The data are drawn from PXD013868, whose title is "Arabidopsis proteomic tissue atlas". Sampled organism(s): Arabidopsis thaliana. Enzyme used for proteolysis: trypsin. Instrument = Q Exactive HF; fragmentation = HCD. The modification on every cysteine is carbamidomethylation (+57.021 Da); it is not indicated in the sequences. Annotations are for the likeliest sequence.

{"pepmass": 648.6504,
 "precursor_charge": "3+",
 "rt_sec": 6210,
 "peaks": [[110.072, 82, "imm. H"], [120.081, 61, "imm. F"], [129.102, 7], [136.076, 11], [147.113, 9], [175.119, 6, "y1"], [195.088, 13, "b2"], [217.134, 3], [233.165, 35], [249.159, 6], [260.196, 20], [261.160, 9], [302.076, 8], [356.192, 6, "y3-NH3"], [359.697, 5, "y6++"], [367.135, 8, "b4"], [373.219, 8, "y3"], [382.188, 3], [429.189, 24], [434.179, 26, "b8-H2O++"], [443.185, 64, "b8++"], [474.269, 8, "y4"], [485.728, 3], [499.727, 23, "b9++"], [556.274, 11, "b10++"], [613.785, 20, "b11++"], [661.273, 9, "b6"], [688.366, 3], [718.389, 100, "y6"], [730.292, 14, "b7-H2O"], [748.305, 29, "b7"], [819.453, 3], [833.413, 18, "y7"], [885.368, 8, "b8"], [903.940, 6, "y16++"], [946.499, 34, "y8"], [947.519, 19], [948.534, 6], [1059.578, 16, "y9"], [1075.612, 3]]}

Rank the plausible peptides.
HGGDFFSHILDPFTPTR
Conf.: 0.99
Also possible: nothing close

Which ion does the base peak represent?
Ion: y6. m/z: 718.389. Corresponds to the last 6 residues (PFTPTR), charge 1+.

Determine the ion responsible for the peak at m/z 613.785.
m/z 613.785 represents b11++, namely the first 11 residues (HGGDFFSHILD), charge 2+.

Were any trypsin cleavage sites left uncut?
None.